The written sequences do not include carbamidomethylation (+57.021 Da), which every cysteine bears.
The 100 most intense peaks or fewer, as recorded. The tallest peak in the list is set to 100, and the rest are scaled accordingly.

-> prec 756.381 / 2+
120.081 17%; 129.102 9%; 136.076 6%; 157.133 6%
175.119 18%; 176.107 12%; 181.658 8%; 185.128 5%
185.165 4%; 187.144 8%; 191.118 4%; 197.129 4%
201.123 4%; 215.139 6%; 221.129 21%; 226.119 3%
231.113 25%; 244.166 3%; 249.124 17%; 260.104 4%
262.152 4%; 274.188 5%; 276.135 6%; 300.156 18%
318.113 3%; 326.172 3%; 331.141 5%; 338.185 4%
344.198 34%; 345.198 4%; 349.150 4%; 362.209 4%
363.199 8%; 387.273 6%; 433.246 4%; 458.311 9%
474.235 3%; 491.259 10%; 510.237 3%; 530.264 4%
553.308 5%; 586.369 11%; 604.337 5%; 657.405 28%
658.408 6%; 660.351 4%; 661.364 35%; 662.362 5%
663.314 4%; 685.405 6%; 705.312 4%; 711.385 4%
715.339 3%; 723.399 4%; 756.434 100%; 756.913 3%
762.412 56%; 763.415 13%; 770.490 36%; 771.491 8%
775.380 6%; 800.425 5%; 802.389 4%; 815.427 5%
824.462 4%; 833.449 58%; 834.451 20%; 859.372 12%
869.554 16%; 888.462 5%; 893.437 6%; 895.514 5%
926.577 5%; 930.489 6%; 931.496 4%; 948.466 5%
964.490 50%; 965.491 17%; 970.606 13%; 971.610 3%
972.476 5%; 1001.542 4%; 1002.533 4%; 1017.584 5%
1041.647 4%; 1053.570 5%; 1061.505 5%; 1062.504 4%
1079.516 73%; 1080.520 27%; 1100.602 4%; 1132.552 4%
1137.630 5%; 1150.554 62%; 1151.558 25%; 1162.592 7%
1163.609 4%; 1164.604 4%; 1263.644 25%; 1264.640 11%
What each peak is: 1079.516 y10; 1150.554 y11; 833.449 y8; 762.412 y7; 964.490 y9; 661.364 y6; 344.198 b3-H2O; 1080.520 y10 isotope; 1263.644 y12; 1151.558 y11 isotope; 231.113 b2-H2O; 221.129 a2; 834.451 y8 isotope; 300.156 int. LAD; 175.119 y1; 249.124 b2; 965.491 y9 isotope; 120.081 immonium F; 763.415 y7 isotope; 1264.640 y12 isotope; 491.259 y4; 363.199 y3; 187.144 int. TL-CO; 215.139 int. TL; 157.133 int. LA-CO; 662.362 y6 isotope; 1061.505 y10-H2O; 185.128 int. LA; 604.337 y5; 345.198 b3-H2O isotope; 433.246 b4; 530.264 b5-H2O; 362.209 b3; 197.129 int. TL-H2O; 262.152 y2; 1062.504 y10-H2O isotope; 474.235 y4-NH3; 318.113 int. ADM
Proposed peptide: FTLADMATGLQTSR
Confidence: 0.99
Lower-ranked matches: -
Mods: none
Intensity explained: 60%
Backbone bonds with an ion: 12 of 13
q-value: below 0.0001
Protein match: Probable acyl-CoA dehydrogenase FadE9 (fadE9, I6Y4R2)
Neutral mass: 1510.747 Da
Order not fixed by the main ion series: F1-T2
Likely also present: AFGAYLIDQPLM(ox)R, 2+, precursor 755.89. Ions: 276.135 b3; 510.237 b5; 660.351 y5; 775.380 y6; 888.462 y7; 1001.542 y8; 1164.604 y9

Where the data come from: Sampled organism(s): Mycobacterium tuberculosis H37Rv. The digest was prepared with trypsin. For these measurements the instrument was Orbitrap Eclipse.